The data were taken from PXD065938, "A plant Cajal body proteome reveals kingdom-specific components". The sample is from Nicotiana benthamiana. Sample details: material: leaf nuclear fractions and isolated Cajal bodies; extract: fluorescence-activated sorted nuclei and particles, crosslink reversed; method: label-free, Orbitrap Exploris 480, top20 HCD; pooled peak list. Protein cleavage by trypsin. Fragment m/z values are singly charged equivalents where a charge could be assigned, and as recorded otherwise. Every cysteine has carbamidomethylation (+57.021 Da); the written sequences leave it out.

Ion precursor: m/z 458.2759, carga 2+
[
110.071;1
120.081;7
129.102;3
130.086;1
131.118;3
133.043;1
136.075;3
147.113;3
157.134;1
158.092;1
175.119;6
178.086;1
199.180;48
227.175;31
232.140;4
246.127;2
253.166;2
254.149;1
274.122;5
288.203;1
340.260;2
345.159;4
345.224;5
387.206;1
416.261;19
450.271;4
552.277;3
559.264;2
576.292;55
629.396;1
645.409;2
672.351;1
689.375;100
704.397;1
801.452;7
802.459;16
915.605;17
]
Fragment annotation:
m/z 133.043: Imm-C(cam)
m/z 158.092: y1-17
m/z 175.119: y1
m/z 199.180: a2
m/z 227.175: b2
m/z 232.140: y2
m/z 246.127: internal-LC-28
m/z 274.122: internal-LC
m/z 340.260: b3
m/z 345.159: internal-LCA
m/z 345.224: y3
m/z 387.206: internal-LLC
m/z 416.261: y4
m/z 559.264: y5-17
m/z 576.292: y5
m/z 672.351: y6-17
m/z 689.375: y6
m/z 802.459: y7
Potential peptides: {"LLLCALGR": "firm"}
Modifications: only the fixed ones | Monoisotopic mass: 914.5372 Da | Mass error: +0.1 ppm | Matched intensity: 83% | Cleavages seen: 7 of 7 | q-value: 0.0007 | Measured neutral mass: 914.537 Da | Residues whose order the peaks leave open: none